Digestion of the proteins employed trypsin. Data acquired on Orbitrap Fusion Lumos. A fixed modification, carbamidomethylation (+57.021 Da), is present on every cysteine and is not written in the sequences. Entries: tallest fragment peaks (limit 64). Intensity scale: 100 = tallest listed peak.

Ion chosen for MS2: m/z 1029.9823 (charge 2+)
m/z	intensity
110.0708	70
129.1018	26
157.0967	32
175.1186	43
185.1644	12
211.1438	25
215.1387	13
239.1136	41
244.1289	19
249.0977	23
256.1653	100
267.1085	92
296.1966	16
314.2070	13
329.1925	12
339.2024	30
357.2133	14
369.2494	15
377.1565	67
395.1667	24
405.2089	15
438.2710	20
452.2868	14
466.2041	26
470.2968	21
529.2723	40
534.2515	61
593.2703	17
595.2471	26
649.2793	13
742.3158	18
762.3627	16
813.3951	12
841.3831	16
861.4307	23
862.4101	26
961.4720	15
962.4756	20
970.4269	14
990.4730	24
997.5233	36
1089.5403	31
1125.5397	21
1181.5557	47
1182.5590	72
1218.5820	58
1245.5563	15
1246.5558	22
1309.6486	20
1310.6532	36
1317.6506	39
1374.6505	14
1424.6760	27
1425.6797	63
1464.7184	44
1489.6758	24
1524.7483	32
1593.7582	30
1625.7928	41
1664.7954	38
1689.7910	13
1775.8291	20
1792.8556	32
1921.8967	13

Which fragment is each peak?
175.1186 = y(1); 405.2089 = y(3); 534.2515 = y(4); 649.2793 = y(5); 762.3627 = y(6); 861.4307 = y(7); 990.4730 = y(8); 1089.5403 = y(9); 1218.5820 = y(10); 1317.6506 = y(11); 1464.7184 = y(12); 1593.7582 = y(13); 1664.7954 = y(14); 1792.8556 = y(15); 1921.8967 = y(16); 267.1085 = b(2); 395.1667 = b(3); 466.2041 = b(4); 595.2471 = b(5); 742.3158 = b(6); 841.3831 = b(7); 970.4269 = b(8); 1775.8291 = y(15)-NH3; 249.0977 = b(2)-H2O; 377.1565 = b(3)-H2O; 239.1136 = a(2); 110.0708 = imm(H)

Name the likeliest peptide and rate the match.
HEQAEFVEVEVLDETER
How sure: secure
Probably mixed in: GVVITVDKGYVFADAEAM(+15.99)R (2+, m/z 1029.02): 157.0967 = b(2); 256.1653 = b(3); 369.2494 = b(4); 470.2968 = b(5); 593.2703 = y(5); 1245.5563 = y(11)